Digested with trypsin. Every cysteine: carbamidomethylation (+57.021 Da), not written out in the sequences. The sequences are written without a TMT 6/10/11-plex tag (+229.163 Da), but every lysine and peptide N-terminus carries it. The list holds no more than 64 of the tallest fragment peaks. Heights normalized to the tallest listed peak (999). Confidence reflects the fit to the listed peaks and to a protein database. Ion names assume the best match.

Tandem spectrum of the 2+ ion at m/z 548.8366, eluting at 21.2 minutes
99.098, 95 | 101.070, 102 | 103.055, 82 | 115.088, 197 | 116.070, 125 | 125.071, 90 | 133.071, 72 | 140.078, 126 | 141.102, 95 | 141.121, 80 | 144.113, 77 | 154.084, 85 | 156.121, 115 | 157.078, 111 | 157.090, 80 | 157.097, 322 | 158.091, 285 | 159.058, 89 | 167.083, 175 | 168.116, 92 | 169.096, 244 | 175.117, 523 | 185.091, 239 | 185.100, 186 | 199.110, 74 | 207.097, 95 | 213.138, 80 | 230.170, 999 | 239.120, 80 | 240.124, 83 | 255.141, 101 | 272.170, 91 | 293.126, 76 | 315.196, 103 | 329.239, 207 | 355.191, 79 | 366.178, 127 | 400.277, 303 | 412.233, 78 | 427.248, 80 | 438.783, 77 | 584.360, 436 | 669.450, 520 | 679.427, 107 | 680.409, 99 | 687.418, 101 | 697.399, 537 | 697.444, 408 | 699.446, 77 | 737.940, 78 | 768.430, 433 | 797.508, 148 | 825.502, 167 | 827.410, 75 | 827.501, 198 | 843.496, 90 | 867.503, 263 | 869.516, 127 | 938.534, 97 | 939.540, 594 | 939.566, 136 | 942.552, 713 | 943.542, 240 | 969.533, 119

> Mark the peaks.
175.117 = y1 | 272.170 = y2 | 697.399 = y6 | 768.430 = y7 | 329.239 = b1 | 400.277 = b2 | 584.360 = b4 | 697.444 = b5 | 825.502 = b6 | 158.091 = y1-NH3 | 255.141 = y2-NH3 | 679.427 = b5-H2O | 669.450 = a5 | 797.508 = a6 | 101.070 = Imm-Q | 230.170 = cleaved tag

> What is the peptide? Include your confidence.
VAPSIQPR [98%]